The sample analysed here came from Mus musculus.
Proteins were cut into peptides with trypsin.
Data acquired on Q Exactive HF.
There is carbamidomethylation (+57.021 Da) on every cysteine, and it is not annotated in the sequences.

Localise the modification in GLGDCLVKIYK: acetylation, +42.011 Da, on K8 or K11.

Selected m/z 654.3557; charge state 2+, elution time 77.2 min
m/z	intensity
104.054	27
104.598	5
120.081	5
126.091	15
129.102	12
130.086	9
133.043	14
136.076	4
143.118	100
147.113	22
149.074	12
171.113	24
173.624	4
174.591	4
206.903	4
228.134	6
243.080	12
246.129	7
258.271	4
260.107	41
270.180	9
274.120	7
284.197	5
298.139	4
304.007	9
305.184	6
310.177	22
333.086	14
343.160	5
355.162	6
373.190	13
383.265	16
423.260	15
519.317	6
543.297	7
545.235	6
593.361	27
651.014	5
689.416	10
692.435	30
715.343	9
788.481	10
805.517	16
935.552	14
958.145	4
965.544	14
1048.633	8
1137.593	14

The site is K8: GLGDCLVK(ac)IYK. y1 at 147.113, y2 at 310.177 and y3 at 423.260: consistent with K8, not with K11.

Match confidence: very strong
Matched peaks:
ion	m/z
a2	143.12
y5	692.44
y4	593.36
b2	171.11
y2	310.18
y1	147.11
internal LVK(ac)	383.27
y6	805.52
imm. K(ac)-NH3	126.09
y3	423.26
internal GDC	333.09
y9	1137.59
imm. C(cam)	133.04
y7	965.54
internal CLV	373.19
y1-H2O	129.10
internal VK(ac)	270.18
y1-NH3	130.09
b7	715.34
internal CL-CO	246.13
internal CLVK(ac)	543.30
internal CL	274.12
b3	228.13
internal K(ac)I	284.20
b4	343.16
imm. Y	136.08